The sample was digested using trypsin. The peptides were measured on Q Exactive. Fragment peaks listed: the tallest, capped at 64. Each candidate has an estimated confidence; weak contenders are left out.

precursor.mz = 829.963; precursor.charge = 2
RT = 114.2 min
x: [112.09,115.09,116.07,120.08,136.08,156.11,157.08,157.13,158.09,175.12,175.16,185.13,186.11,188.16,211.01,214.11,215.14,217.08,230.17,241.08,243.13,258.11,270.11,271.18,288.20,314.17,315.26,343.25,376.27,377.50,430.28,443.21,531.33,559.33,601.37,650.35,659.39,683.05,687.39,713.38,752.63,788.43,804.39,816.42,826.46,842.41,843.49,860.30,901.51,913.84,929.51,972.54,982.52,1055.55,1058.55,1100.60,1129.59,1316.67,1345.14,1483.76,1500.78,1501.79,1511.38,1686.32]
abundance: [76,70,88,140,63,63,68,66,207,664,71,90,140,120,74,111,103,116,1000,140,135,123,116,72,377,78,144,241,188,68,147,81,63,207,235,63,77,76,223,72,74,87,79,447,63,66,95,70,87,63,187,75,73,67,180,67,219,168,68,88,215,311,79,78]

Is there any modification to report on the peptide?
Yes, the peptide carries a TMT 6/10/11-plex tag on the N-terminus.

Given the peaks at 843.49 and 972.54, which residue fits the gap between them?
Taking the difference yields 129.05, in agreement with glutamate (E), residue mass 129.04.

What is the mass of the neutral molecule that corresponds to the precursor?
Result 1657.911 Da; calc: (m/z − 1.00728) × 2.

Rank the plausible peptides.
{"[TMT6plex]-LSEQELEALELR": 0.99}

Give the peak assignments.
112.09 → immonium R-NH3
157.13 → AL-CO internal
158.09 → y1-NH3
175.12 → y1
185.13 → AL internal
215.14 → EL-CO internal
217.08 → SE internal
230.17 → tag ion
243.13 → EL internal
258.11 → EQ internal
271.18 → y2-NH3
288.20 → y2
314.17 → LEA internal
315.26 → a1
343.25 → b1
430.28 → b2
443.21 → ELEA internal
531.33 → a3
559.33 → b3
601.37 → y5
659.39 → a4
687.39 → b4
713.38 → y6-NH3
788.43 → a5
816.42 → b5
826.46 → y7-NH3
843.49 → y7
901.51 → a6
929.51 → b6
972.54 → y8
1058.55 → b7
1100.60 → y9
1129.59 → b8
1316.67 → y11

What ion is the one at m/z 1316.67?
The peak at m/z 1316.67 is y11: the last 11 residues (SEQELEALELR), charge 1+.

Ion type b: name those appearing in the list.
b1, b2, b3, b4, b5, b6, b7 and b8.

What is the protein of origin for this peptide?
RNA-binding protein 5 (RBM5, P52756), residues 684 to 695.